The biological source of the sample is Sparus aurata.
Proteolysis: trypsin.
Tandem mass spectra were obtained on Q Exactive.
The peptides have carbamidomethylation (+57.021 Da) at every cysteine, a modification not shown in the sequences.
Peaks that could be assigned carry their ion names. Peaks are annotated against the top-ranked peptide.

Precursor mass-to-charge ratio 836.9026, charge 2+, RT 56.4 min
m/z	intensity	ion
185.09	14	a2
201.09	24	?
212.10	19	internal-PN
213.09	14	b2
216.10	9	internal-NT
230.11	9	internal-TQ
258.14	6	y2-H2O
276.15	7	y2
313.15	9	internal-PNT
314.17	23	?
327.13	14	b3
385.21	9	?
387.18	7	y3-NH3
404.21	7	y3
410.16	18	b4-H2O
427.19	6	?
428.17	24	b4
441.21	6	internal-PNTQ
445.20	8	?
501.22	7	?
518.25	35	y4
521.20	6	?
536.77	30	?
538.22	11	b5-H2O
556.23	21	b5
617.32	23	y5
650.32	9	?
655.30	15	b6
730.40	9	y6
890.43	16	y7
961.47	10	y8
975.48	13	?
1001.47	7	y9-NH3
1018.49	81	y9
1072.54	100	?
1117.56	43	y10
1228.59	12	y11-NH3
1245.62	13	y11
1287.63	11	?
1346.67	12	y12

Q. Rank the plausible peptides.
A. DPNTQVGACIVNQEK (99%)